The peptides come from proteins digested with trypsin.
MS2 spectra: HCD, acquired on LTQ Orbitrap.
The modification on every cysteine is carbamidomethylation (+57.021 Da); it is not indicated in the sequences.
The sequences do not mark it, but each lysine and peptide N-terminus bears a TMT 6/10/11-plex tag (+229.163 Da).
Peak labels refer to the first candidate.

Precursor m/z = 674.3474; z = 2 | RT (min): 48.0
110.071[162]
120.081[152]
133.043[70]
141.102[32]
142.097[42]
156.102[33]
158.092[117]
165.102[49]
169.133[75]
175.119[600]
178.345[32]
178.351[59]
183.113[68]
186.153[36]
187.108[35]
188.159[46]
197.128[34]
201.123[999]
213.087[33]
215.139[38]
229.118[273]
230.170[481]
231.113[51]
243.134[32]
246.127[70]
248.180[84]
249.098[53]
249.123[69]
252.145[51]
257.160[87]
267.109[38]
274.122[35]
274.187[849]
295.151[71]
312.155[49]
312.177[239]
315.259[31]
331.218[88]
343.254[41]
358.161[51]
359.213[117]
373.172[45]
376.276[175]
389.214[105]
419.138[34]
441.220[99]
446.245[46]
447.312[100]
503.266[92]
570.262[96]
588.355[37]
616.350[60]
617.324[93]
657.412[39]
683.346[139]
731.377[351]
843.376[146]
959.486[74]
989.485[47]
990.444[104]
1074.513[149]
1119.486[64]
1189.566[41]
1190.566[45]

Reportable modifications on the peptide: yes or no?
The answer is no.

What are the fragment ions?
175.119 -> y1 | 274.187 -> y2 | 389.214 -> y3 | 617.324 -> y5 | 989.485 -> y9 | 359.213 -> b1 | 446.245 -> b2 | 503.266 -> b3 | 616.350 -> b4 | 731.377 -> b5 | 959.486 -> b7 | 1074.513 -> b8 | 158.092 -> y1-NH3 | 257.160 -> y2-NH3 | 331.218 -> a1 | 588.355 -> a4 | 373.172 -> SGLD internal | 230.170 -> cleaved tag

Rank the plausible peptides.
ESGLDIDDVR (prob. 0.99)

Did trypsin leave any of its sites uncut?
The peptide contains none.